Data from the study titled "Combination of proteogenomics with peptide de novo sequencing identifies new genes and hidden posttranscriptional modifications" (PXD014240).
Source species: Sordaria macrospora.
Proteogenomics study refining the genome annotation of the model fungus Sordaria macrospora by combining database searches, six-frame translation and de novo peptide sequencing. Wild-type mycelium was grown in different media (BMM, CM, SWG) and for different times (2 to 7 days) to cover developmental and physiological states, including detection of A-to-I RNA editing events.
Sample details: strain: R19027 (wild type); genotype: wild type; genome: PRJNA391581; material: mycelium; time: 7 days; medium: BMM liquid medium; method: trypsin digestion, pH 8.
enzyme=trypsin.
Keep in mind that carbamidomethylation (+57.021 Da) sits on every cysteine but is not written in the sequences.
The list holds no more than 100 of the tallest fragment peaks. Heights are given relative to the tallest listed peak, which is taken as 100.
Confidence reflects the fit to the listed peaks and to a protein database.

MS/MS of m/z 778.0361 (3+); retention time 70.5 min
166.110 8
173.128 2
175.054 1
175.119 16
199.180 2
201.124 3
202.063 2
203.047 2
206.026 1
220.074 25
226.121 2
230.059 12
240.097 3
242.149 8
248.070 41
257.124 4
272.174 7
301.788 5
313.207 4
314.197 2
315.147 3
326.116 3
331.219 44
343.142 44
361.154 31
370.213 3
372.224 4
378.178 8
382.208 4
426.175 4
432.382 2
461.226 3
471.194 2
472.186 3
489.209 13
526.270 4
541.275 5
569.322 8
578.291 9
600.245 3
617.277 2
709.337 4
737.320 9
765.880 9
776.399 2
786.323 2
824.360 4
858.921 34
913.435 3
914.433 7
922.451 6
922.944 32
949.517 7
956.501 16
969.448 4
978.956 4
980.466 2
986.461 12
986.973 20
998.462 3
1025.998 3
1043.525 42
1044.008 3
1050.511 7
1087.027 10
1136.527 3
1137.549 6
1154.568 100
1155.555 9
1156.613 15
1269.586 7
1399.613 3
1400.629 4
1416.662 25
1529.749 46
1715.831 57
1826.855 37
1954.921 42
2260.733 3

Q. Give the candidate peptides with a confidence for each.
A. CSLQQWIFDSPCGPLPDRR
Assignment confidence: 99%

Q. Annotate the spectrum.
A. 1154.568 y10; 1715.831 y14; 1529.749 y13; 343.142 b3-H2O; 331.219 y2; 1954.921 y16-NH3; 248.070 b2; 1826.855 y15-NH3; 361.154 b3; 220.074 a2; 1416.662 y12; 175.119 y1; 489.209 b4; 230.059 b2-H2O; 986.461 y16^2+; 242.149 internal LQ; 1269.586 y11; 1050.511 y9-NH3; 922.451 y15^2+; 1137.549 y10-NH3; 313.207 y2-H2O; 257.124 internal QQ; 526.270 y4-NH3; 472.186 b4-NH3; 201.124 internal SL; 913.435 y15-H2O^2+; 600.245 b5-NH3; 315.147 internal QW; 173.128 internal SL-CO; 617.277 b5; 786.323 b6-NH3; 471.194 b4-H2O; 314.197 y2-NH3